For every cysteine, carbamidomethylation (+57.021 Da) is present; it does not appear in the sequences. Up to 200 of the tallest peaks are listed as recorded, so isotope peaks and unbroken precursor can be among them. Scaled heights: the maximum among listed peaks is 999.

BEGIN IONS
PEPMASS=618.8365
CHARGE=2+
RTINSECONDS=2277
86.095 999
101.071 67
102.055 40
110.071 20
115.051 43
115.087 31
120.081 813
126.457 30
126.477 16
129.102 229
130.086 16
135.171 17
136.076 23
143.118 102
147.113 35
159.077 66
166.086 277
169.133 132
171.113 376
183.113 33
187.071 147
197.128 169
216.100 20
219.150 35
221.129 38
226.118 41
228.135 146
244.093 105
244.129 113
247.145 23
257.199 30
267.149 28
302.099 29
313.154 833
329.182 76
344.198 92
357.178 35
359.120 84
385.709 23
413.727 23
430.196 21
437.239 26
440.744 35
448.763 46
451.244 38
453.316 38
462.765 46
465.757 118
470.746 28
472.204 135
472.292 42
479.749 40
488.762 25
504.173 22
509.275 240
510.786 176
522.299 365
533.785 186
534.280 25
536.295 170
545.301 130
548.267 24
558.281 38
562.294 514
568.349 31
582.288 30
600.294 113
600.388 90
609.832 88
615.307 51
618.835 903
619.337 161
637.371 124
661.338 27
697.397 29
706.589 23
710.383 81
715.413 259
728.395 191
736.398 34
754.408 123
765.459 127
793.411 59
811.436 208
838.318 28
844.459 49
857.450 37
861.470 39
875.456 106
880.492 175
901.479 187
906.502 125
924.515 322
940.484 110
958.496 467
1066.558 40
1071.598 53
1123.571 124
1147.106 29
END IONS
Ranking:
#1 LGGEDKKPVFF (99%)
Chemical formula: C59H89N13O16 | Precursor error: +2.8 ppm | Bonds covered: 9 of 10 | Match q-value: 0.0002 | From protein: Fructose-bisphosphate aldolase (SMACR_08213, A0A8S8ZDL3) | Species: Sordaria macrospora
Peak labels: 86.10 (imm L/I), 102.06 (imm E), 115.05 (GG internal), 120.08 (imm F), 143.12 (a2), 159.08 (GE-CO internal), 166.09 (y1), 169.13 (PV-CO internal), 171.11 (b2), 187.07 (GE internal), 197.13 (PV internal), 219.15 (VF-CO internal), 228.14 (b3), 244.09 (GGE internal), 244.13 (DK internal), 247.15 (VF internal), 257.20 (KK internal), 302.10 (GED internal), 313.15 (y2), 329.18 (a4), 344.20 (PVF internal), 357.18 (b4), 359.12 (GGED internal), 430.20 (GEDK internal), 440.74 (y7(2+)), 453.32 (KKPV internal), 462.77 (b9(2+)), 472.20 (b5), 472.29 (KPVF internal), 509.28 (y4), 533.79 (y9(2+)), 536.30 (b10(2+)), 562.29 (y10(2+)), 582.29 (b6-H2O), 600.29 (b6), 609.83 (p-H2O(2+)), 618.84 (p(2+)), 619.34 (p(2+) iso1), 637.37 (y5), 710.38 (b7-H2O), 728.40 (b7), 765.46 (y6), 880.49 (y7), 906.50 (b9-H2O), 924.52 (b9), 1066.56 (y9), 1123.57 (y10)

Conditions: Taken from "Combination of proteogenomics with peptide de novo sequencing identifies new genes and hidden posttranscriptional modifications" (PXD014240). Sample origin: Sordaria macrospora. Sample conditions: strain: R19027 (wild type); genotype: wild type; genome: PRJNA391581; material: mycelium; time: 7 days; medium: BMM liquid medium; method: trypsin digestion, pH 8. Protease used: trypsin.